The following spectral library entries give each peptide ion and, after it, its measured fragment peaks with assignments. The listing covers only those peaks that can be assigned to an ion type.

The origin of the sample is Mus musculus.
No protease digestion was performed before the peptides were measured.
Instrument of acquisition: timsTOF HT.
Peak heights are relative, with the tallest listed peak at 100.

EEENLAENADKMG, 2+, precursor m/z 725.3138
231.100;48 [a2]
335.181;51 [y3]
370.126;47 [b3-H2O]
429.207;59 [internal-NADK]
450.201;39 [y4]
485.160;40 [b4-NH3]
502.175;53 [b4]
597.251;83 [b5-H2O]
598.235;36 [b5-NH3]
617.263;34 [y6-H2O]
668.284;59 [b6-H2O]
686.301;36 [b6]
764.331;100 [y7]
797.335;38 [b7-H2O]
815.341;53 [b7]
818.333;37 [y8-NH3]
835.359;78 [y8]
982.407;46 [b9-H2O]
1062.495;51 [y10]
1191.540;39 [y11]
Reliability: 99%

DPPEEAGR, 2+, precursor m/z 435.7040
232.140;3 [y2]
329.661;18 [y6++]
369.182;2 [y7-H2O++]
378.189;6 [y7++]
432.222;10 [y4]
544.240;1 [y5-NH3]
561.262;24 [y5]
568.224;1 [b5]
641.291;3 [y6-NH3]
658.314;100 [y6]
Reliability: 99%

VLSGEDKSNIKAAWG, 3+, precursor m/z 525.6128
262.122;5 [y2]
389.130;3 [internal-SGED]
457.259;7 [internal-KAAW]
487.776;4 [y9++]
519.942;2 [p-NH3+++]
520.272;3 [p-NH3+++ isotope]
532.283;6 [y5]
545.290;4 [y10++]
621.839;2 [b12++]
629.811;3 [y12-NH3++]
638.321;12 [y12++]
645.372;3 [y6]
672.834;5 [y13-H2O++]
681.839;100 [y13++]
729.372;3 [b7]
729.871;3 [y14-NH3++]
738.381;21 [y14++]
738.882;27 [y14++ isotope]
846.450;8 [y8]
Reliability: 99%

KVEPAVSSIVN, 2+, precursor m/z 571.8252
288.153;13 [internal-SSI]
505.794;30 [b10++]
525.309;22 [b5]
624.375;29 [b6]
693.385;13 [b7-H2O]
711.396;24 [b7]
780.428;38 [b8-H2O]
786.426;15 [y8]
798.434;100 [b8]
893.516;14 [b9-H2O]
894.498;16 [b9-NH3]
911.519;100 [b9]
1010.585;64 [b10]
Reliability: 99%

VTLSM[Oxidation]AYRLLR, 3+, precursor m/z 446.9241
201.121;5 [b2]
288.208;5 [y2]
396.253;4 [y6++]
481.285;29 [y8-CH4SO++]
513.286;31 [y8++]
537.826;100 [y9-CH4SO++]
561.322;4 [y9-NH3++]
569.825;66 [y9++]
588.350;88 [y10-CH4SO++]
588.850;89 [y10-CH4SO++ isotope]
620.352;100 [y10++]
703.424;4 [y5-NH3]
774.472;6 [y6-NH3]
Reliability: 99%